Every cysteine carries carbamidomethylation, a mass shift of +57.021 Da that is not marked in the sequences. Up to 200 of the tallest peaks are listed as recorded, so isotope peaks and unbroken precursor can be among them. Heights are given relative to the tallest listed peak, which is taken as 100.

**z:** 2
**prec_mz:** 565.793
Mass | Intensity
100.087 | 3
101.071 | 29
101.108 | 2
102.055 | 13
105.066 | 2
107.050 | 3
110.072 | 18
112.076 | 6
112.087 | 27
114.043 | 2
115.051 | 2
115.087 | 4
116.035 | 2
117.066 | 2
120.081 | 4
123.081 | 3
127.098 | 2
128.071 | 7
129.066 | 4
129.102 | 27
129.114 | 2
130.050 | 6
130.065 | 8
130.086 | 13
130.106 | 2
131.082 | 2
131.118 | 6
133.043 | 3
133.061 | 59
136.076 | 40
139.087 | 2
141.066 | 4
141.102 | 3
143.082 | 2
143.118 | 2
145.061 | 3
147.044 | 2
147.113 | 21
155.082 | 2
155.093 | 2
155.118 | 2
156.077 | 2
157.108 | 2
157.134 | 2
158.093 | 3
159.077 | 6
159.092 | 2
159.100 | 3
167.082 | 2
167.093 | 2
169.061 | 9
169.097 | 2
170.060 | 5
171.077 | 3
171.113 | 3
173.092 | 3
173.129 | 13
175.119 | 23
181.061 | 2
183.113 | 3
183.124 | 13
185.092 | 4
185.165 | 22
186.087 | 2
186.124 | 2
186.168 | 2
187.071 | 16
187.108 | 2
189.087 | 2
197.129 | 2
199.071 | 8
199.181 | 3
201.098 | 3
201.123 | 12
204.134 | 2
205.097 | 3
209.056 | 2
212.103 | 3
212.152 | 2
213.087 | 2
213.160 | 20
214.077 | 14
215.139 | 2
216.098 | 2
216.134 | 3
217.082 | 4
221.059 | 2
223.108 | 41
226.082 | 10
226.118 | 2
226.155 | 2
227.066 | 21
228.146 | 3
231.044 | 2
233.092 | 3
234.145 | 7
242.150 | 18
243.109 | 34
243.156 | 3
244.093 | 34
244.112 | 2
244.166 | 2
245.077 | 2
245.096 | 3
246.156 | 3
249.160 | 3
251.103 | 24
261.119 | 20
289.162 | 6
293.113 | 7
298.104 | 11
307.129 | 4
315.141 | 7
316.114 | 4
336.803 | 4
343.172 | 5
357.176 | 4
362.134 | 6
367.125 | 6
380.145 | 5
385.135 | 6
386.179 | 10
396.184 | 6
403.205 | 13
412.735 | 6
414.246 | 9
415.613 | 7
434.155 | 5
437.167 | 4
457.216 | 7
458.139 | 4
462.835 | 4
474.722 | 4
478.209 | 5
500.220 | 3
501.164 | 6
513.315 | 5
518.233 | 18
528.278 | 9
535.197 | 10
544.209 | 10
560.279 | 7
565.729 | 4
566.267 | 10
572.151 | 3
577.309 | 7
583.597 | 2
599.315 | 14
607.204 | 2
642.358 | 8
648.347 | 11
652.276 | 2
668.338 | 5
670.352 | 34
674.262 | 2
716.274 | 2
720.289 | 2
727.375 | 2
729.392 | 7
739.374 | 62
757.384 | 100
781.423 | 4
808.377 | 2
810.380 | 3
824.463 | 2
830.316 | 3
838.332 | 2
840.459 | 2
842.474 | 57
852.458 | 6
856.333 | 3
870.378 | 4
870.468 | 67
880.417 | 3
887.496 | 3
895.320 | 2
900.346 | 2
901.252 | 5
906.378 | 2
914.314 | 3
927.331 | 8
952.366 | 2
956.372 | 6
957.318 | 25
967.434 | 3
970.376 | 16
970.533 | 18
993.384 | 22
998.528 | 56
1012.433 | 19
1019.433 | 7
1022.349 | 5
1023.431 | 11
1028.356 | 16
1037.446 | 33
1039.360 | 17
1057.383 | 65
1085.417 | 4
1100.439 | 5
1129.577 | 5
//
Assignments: y1 = 133.061, y2 = 261.119, b4 = 528.278, b5 = 599.315, b6 = 670.352, b7 = 757.384, b8 = 870.468, b9 = 998.528, y1-H2O = 115.051, y1-NH3 = 116.035, y2-H2O = 243.109, y2-NH3 = 244.093, y3-NH3 = 357.176, b7-H2O = 739.374, b8-H2O = 852.458, a6 = 642.358, a7 = 729.392, a8 = 842.474, a9 = 970.533, imm Q = 101.071, imm E = 102.055, imm R-NH3 = 112.087, imm R = 129.114, y2-H2O+i = 244.112
Candidates, best first: {"LREEAASLQN": 0.99}
PTMs: none; Calculated mass: 1129.5728 Da; Backbone bonds with an ion: 6 of 9; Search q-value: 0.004; Neutral mass: 1129.571 Da; Cleavage: one end was not made by the enzyme

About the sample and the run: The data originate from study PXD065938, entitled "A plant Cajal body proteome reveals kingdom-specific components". Species sampled: Nicotiana benthamiana. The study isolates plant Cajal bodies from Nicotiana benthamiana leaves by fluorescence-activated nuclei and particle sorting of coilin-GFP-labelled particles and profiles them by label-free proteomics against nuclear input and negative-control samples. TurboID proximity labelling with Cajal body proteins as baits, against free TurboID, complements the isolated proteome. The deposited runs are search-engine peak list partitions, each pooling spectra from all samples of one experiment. Experimental condition: material: leaf; extract: streptavidin-enriched biotinylated proteins; treatment: biotin labelling; method: Q Exactive HF, top7; pooled peak list. The protease used was trypsin. Processing: isotope clusters collapsed and converted to charge 1; other peaks left as measured.